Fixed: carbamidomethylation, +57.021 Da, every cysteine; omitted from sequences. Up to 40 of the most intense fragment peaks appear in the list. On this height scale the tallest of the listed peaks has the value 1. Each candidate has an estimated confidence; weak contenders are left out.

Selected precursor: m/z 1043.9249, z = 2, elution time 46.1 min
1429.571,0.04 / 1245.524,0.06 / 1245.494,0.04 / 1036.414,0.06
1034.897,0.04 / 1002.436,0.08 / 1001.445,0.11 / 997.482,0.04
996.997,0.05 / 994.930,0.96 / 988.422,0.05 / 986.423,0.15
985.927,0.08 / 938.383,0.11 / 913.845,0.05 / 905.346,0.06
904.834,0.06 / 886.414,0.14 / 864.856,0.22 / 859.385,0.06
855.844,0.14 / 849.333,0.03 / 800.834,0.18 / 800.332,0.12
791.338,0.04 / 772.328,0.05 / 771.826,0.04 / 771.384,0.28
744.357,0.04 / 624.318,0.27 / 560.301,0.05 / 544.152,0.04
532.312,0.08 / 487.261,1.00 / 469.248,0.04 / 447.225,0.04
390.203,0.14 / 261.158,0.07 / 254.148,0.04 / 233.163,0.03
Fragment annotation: 487.261 (y4), 994.930 (prec-H3PO4++), 771.384 (y6), 624.318 (y5), 864.856 (y15-H3PO4++), 800.834 (b14-H3PO4++ isotope), 886.414 (y7), 390.203 (b3), 800.332 (b14-H3PO4++), 1001.445 (y8), 938.383 (y16-H3PO4++), 532.312 (a5), 261.158 (b2), 1245.524 (y10), 905.346 (y15-NH3++), 859.385 (b8-H3PO4), 904.834 (y15-H2O++), 988.422 (b9-H3PO4), 913.845 (y15++), 560.301 (b5), 772.328 (y13-H3PO4++ isotope), 447.225 (b4), 1429.571 (y12-H3PO4), 744.357 (b7-H3PO4), 469.248 (y4-H2O), 771.826 (y13-H3PO4++), 233.163 (a2), 849.333 (b14++)
Assignment: LFEGLS[Phospho]DDEDDFHPNTR
Confidence: very high
Molecular formula: C86H124N23O36P
Calculated mass: 2085.8317 Da
Precursor mass error: +1.7 ppm
Bond coverage: 11 of 16
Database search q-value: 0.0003
Organism: Homo sapiens
Termini: one end was not made by the enzyme
Residues whose order the peaks leave open: L1-F2, S6-D7, D8-E9, N15-R17

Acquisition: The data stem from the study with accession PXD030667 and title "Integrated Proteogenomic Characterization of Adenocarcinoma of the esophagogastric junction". Organism(s): Homo sapiens. The proteins were cleaved with trypsin. What were the spectra measured on? autoflex.